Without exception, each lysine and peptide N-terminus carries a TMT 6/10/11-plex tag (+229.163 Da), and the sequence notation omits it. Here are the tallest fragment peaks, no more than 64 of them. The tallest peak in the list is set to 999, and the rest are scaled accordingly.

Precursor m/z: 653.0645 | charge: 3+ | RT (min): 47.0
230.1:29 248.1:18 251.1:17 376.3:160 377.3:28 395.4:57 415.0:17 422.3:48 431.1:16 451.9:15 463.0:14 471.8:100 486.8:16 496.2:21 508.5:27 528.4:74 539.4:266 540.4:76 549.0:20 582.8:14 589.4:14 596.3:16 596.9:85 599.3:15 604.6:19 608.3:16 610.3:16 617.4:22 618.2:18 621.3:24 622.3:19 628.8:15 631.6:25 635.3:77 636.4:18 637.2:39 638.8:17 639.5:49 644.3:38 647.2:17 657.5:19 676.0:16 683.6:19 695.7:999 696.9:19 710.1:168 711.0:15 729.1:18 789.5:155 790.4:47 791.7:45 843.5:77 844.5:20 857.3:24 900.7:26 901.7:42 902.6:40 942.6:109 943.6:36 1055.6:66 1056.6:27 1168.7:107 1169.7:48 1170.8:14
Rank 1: AGEGLWVILHLYK (confidence 0.99)
Elemental formula: C89[13C]8H151N19[15N]2O21; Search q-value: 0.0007; Protein match: Phosducin-like protein 3 (PDCL3, Q9H2J4); Protein positions: 109-121; Residues whose order the peaks leave open: A1-W6, H10-L11
Matched peaks:
ion	m/z
y1	376.3
y1 13C	377.3
y4²⁺	395.4
b6²⁺	422.3
b7²⁺	471.8
y6²⁺	508.5
y2	539.4
y2 13C	540.4
y3-NH3	635.3
y3-NH3 13C	636.4
b11²⁺	710.1
y4	789.5
y4 13C	790.4
b6	843.5
b6 13C	844.5
b7	942.6
b7 13C	943.6
b8	1055.6
b8 13C	1056.6
b9	1168.7
b9 13C	1169.7

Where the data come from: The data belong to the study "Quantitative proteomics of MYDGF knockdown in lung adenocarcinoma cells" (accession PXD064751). Taxon: Homo sapiens. Proteolytic enzyme: trypsin. The fragmentation method was CID, and the measurements were made on Orbitrap Fusion Lumos. MS2 resolution: low (0.5 m/z tolerance).